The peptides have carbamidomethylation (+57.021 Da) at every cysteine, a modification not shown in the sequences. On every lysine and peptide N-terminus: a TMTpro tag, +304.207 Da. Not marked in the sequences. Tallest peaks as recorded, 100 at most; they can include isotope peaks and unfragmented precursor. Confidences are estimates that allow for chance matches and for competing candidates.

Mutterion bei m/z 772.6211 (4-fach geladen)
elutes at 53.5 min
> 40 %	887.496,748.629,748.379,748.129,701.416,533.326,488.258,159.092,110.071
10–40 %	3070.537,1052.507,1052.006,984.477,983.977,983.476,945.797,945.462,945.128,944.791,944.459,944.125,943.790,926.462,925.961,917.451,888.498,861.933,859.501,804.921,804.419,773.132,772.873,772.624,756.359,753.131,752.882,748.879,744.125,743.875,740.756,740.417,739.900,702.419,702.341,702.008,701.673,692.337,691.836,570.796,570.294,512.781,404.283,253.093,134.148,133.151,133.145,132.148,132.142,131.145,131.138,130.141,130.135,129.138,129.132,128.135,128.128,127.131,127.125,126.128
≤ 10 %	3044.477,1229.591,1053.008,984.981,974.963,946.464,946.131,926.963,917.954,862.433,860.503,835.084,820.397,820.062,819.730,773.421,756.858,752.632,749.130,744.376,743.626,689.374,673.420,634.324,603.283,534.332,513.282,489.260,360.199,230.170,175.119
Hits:
1) VEPAWHDQDETSSVKS[Phospho]DGAGGAR (secure)
Mods: phosphorylation on S16
Chemical formula: C115[13C]14H202N33[15N]4O48P
Monoisotopic mass: 3086.4592 Da
Mass error: -1.3 ppm
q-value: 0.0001
Order not fixed by the main ion series: P3-A4, T11-S16, G18-A19, G20-A22
Peaks accounted for:
110.071 H immonium
126.128 tag reporter
127.125 tag reporter
127.131 tag reporter
128.128 tag reporter
128.135 tag reporter
129.132 tag reporter
129.138 tag reporter
130.135 tag reporter
130.141 tag reporter
131.138 tag reporter
131.145 tag reporter
132.142 tag reporter
132.148 tag reporter
133.145 tag reporter
133.151 tag reporter
134.148 tag reporter
159.092 W immonium
175.119 y1
253.093 int HD
360.199 y4
404.283 b1
488.258 y6
489.260 y6 isotope
512.781 b6++
513.282 b6++ isotope
533.326 b2
534.332 b2 isotope
570.294 b7++
570.796 b7++ isotope
603.283 y7
634.324 b8++
673.420 a4
689.374 y12-H3PO4++
691.836 b9++
692.337 b9++ isotope
701.416 b4
739.900 y13-H3PO4++
748.129 precursor-H3PO4++++
748.379 precursor-H3PO4++++ isotope
748.629 precursor-H3PO4++++ 2nd isotope
748.879 precursor-H3PO4++++ 3rd isotope
756.359 b10++
756.858 b10++ isotope
772.624 precursor++++
772.873 precursor++++ isotope
804.419 y14-H3PO4++
804.921 y14-H3PO4++ isotope
859.501 a5
860.503 a5 isotope
861.933 y15-H3PO4++
862.433 y15-H3PO4++ isotope
887.496 b5
888.498 b5 isotope
925.961 y16-H3PO4++
926.462 y16-H3PO4++ isotope
926.963 y16-H3PO4++ 2nd isotope
983.476 y17-H3PO4++
983.977 y17-H3PO4++ isotope
984.477 y17-H3PO4++ 2nd isotope
984.981 y17-H3PO4++ 3rd isotope
1052.006 y18-H3PO4++
1052.507 y18-H3PO4++ isotope
1053.008 y18-H3PO4++ 2nd isotope

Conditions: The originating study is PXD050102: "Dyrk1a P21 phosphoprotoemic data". Biological source: Mus musculus. Whole brains snap-frozen, trypsin-digested, fractionated by solid-phase extraction; phosphopeptides enriched by site-specific antibody immunoaffinity (protein A beads); LC-MS/MS on Orbitrap Fusion. The sample: material: whole brain; time: postnatal day 21; extract: phosphopeptide immunoaffinity enrichment. Digestion was done with trypsin. Acquisition: HCD on Orbitrap Fusion.